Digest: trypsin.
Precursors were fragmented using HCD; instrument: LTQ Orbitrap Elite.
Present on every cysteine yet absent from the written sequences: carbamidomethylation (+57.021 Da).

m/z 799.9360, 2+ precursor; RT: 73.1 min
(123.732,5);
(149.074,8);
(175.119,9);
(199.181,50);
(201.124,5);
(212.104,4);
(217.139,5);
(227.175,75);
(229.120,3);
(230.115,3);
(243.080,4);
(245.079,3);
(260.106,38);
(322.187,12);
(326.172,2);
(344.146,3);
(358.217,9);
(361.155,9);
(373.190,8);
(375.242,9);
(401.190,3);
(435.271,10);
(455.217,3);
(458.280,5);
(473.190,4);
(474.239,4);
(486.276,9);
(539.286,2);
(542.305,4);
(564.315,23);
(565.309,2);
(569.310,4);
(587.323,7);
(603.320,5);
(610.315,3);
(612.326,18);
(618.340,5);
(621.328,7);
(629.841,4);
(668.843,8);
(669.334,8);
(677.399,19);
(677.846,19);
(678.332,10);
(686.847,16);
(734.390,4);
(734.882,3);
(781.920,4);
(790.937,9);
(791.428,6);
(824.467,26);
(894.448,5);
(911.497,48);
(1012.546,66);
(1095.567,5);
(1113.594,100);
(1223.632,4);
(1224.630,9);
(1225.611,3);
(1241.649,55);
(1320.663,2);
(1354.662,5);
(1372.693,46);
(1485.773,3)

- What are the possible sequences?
  LLMQTTSFIELFR
How sure: 99%

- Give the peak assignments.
  * 175.119 = y1
* 199.181 = a2
* 212.104 = internal QT-H2O
* 227.175 = b2
* 230.115 = internal QT
* 260.106 = internal MQ
* 322.187 = y2
* 358.217 = b3
* 361.155 = internal MQT
* 373.190 = internal LMQ
* 435.271 = y3
* 458.280 = a4
* 474.239 = internal LMQT
* 486.276 = b4
* 564.315 = y4
* 569.310 = b5-H2O
* 587.323 = b5
* 612.326 = y10-H2O 2+
* 621.328 = y10 2+
* 677.399 = y5
* 677.846 = y11-H2O 2+
* 678.332 = y11-NH3 2+
* 686.847 = y11 2+
* 734.390 = y12-H2O 2+
* 734.882 = y12-NH3 2+
* 790.937 = parent-H2O 2+
* 791.428 = parent-NH3 2+
* 824.467 = y6
* 911.497 = y7
* 1012.546 = y8
* 1113.594 = y9
* 1223.632 = y10-H2O
* 1224.630 = y10-NH3
* 1241.649 = y10
* 1372.693 = y11
* 1485.773 = y12
Probably mixed in: DIDELPEPSNMKDYSEIPVEEFGAAMLR (4+, m/z 799.63): b2 229.120, b3 344.146, b4 473.190, y6 618.340, y8 894.448